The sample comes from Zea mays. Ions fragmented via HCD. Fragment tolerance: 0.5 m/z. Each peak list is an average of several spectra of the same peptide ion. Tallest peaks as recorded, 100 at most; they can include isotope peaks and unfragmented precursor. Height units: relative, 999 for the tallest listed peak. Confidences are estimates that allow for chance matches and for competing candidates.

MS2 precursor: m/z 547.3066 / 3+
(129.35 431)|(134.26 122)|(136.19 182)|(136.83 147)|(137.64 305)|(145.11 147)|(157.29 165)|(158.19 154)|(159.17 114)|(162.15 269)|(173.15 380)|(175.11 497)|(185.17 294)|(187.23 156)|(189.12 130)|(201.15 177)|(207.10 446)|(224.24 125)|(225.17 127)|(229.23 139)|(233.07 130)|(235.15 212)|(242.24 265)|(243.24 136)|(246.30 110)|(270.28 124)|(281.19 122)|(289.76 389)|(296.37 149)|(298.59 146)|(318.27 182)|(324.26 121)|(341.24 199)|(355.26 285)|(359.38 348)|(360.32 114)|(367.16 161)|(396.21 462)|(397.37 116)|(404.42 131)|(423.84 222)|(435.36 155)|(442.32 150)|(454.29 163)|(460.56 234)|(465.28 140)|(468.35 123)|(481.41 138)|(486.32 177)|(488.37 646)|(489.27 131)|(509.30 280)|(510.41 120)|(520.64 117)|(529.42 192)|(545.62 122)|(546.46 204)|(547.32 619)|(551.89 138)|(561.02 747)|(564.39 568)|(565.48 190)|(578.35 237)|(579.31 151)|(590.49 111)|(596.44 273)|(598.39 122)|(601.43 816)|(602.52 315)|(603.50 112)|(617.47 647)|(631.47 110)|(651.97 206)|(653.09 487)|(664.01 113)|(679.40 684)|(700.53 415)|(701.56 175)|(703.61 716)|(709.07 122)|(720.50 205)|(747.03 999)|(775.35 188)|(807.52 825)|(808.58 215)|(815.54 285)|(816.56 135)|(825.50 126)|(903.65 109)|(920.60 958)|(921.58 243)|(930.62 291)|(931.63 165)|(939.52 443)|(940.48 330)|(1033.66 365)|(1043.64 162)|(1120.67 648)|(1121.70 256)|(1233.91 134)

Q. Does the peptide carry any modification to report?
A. None.

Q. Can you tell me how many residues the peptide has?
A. 14 amino acid residues.

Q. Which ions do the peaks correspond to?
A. 175.11: y1 +R, 435.36: y3 +FL, 564.39: y4 +E, 679.40: y5 +D, 807.52: y6 +K, 404.42: y6^2, 920.60: y7 +L, 1033.66: y8 +I, 1120.67: y9 +S, 561.02: y9^2, 1233.91: y10 +L, 617.47: y10^2, 653.09: y11^2 +A, 703.61: y12^2 +T, 747.03: y13^2 +S, 235.15: b2 +FS, 720.50: b7, 481.41: b9^2 +LK, 270.28: y2-H2O, 815.54: b8-H2O, 207.10: a2, 565.48: y4 M+1, 808.58: y6 M+1, 816.56: b8-H2O M+1, 921.58: y7 M+1, 1121.70: y9 M+1

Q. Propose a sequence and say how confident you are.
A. FSTALSILKDEFLR
P(correct): 99%

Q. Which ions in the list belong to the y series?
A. y1, y3, y4, y5, y6, y7, y8, y9, y10, y11, y12 and y13.

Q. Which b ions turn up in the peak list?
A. b2, b7 and b9.